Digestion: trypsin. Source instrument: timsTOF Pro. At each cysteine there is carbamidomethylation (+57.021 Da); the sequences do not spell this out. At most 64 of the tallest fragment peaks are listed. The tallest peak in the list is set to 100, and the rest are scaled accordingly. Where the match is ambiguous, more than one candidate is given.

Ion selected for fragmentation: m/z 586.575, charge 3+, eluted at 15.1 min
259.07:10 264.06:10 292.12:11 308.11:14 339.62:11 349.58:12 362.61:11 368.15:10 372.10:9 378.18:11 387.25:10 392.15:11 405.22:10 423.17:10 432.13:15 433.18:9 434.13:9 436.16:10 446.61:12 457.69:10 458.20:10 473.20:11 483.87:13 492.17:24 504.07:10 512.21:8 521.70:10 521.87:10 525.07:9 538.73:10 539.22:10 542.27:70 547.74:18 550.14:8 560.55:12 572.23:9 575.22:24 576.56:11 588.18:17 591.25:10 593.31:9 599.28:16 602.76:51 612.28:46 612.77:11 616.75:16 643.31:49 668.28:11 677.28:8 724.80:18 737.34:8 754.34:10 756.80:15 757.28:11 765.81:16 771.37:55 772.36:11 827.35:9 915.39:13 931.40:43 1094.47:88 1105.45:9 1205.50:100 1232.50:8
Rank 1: NNCFQYCQTHETR
P(correct): 0.90
PTMs: only the fixed ones | Bonds covered: 5 of 12 | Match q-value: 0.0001 | Precursor neutral mass: 1756.703 Da | Order not shown by the fragments: N1-Q5, H10-R13
Fragment annotation:
259.07 10 ?
264.06 10 ?
292.12 11 ?
308.11 14 int(CF)
339.62 11 ?
349.58 12 ?
362.61 11 ?
368.15 10 ?
372.10 9 b3-NH3
378.18 11 ?
387.25 10 ?
392.15 11 ?
405.22 10 ?
423.17 10 ?
432.13 15 ?
433.18 9 ?
434.13 9 ?
436.16 10 int(CFQ)
446.61 12 ?
457.69 10 y7-NH3++
458.20 10 ?
473.20 11 ?
483.87 13 ?
492.17 24 ?
504.07 10 ?
512.21 8 ?
521.70 10 ?
521.87 10 ?
525.07 9 ?
538.73 10 y8-H2O++
539.22 10 y8-NH3++
542.27 70 y4
547.74 18 y8++
550.14 8 ?
560.55 12 ?
572.23 9 ?
575.22 24 ?
576.56 11 ?
588.18 17 ?
591.25 10 ?
593.31 9 ?
599.28 16 ?
602.76 51 y9-H2O++
612.28 46 ?
612.77 11 ?
616.75 16 ?
643.31 49 y5
668.28 11 ?
677.28 8 ?
724.80 18 ?
737.34 8 ?
754.34 10 ?
756.80 15 y11-NH3++
757.28 11 ?
765.81 16 ?
771.37 55 y6
772.36 11 ?
827.35 9 ?
915.39 13 ?
931.40 43 y7
1094.47 88 y8
1105.45 9 ?
1205.50 100 y9-NH3
1232.50 8 ?